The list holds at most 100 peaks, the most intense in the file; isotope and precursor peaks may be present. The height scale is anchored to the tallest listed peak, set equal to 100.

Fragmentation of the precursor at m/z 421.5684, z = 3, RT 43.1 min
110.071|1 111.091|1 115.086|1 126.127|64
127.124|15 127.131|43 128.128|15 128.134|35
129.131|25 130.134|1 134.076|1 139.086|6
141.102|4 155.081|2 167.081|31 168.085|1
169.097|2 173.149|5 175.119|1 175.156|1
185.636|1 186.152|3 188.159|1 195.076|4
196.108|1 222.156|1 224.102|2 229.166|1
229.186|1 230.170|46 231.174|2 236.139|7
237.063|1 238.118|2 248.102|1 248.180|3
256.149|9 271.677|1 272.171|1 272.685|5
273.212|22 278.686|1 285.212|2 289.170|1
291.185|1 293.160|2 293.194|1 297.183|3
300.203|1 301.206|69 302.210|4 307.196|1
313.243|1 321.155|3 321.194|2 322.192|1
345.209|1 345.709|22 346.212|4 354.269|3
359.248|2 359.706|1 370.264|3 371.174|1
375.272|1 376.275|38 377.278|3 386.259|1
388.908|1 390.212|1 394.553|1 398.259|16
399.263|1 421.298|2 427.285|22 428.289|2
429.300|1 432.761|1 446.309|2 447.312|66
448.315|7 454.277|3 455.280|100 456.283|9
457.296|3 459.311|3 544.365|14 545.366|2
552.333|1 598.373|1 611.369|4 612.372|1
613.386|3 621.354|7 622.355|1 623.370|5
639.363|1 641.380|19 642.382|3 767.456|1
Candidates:
* (+229.16)-APGPS(+79.97)PAK(+229.16) [0.99]
PTMs: a TMT 6/10/11-plex tag on the N-terminus, phosphorylation on S5 and a TMT 6/10/11-plex tag on K8 | Chemical formula: C48[13C]8H94N11[15N]2O17P | Calculated monoisotopic mass: 1261.6837 Da | Precursor mass error: -0.3 ppm | Cleavages seen: 7 of 7 | Taxon: Homo sapiens | Order not shown by the fragments: none
Fragment ions:
  126.127 tag reporter
  127.124 tag reporter
  127.131 tag reporter
  128.128 tag reporter
  128.134 tag reporter
  129.131 tag reporter
  130.134 tag reporter
  141.102 int. PA-28
  155.081 int. PG
  169.097 int. PA
  230.170 intact tag
  231.174 intact tag M+1
  272.685 y3^2
  273.212 a1
  301.206 b1
  302.210 b1 M+1
  307.196 y4-98^2
  359.248 y1-17
  370.264 a2
  376.275 y1
  377.278 y1 M+1
  388.908 p-98^3
  398.259 b2
  399.263 b2 M+1
  427.285 a3
  428.289 a3 M+1
  429.300 y2-18
  432.761 y7-98^2
  447.312 y2
  448.315 y2 M+1
  455.280 b3
  456.283 b3 M+1
  544.365 y3
  545.366 y3 M+1
  552.333 b4
  613.386 y4-98
  621.354 b5-98
  622.355 b5-98 M+1
  767.456 y6-98

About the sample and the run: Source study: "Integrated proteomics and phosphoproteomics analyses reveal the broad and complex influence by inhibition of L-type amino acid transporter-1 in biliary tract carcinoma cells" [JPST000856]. Biological source: Homo sapiens. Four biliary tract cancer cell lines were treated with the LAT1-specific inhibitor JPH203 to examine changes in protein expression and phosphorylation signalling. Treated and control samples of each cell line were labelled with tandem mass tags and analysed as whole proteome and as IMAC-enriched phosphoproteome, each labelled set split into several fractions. Experimental condition: strain: HuCCT1; material: biliary tract cancer cells; extract: IMAC phosphopeptide enrichment. The enzyme used for digestion was trypsin. Source instrument: Q Exactive.